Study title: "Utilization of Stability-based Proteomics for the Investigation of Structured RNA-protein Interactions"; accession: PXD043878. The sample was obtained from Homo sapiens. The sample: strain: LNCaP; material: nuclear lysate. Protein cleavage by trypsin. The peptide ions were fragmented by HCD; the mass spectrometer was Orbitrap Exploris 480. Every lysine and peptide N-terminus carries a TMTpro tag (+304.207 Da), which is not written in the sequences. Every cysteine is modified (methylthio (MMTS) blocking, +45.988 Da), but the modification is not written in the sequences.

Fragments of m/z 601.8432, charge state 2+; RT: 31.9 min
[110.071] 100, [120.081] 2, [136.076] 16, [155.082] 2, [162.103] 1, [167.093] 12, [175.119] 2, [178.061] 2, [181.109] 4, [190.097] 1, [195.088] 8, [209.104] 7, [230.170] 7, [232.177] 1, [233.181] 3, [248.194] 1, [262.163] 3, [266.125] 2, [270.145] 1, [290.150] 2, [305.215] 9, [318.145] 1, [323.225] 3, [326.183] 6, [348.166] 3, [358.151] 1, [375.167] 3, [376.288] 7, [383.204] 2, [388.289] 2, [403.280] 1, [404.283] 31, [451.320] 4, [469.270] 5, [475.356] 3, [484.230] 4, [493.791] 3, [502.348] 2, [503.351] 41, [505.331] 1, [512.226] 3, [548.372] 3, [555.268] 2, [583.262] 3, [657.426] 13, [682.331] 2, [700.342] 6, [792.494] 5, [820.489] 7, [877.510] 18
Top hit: VVPGYGHAV (98%)
Modifications: only the fixed ones; Molecular formula: C50[13C]7H88N12[15N]2O14; Monoisotopic mass: 1201.6780 Da; Explained intensity: 83%; Backbone bonds with an ion: 5 of 8; Protein's organism: Homo sapiens; Peptide ends: one end was not made by the enzyme; Order not shown by the fragments: P3-G4, H7-V9
Peak assignments:
mz,ion
110.07,Imm-H
503.35,b2+
404.28,b1+
877.51,b6+
136.08,Imm-Y
657.43,b4+
167.09,int. GH-CO
305.22,tag ion
195.09,int. GH
376.29,a1+
209.10,int. HA
820.49,b5+
326.18,y3+
700.34,y7+
792.49,a5+
181.11,int. HA-CO
583.26,int. PGYGHA
512.23,int. PGYGH
375.17,int. PGYG
475.36,a2+
155.08,int. PG
266.13,int. GHA
383.20,y4+
358.15,int. YGH
318.15,int. PGY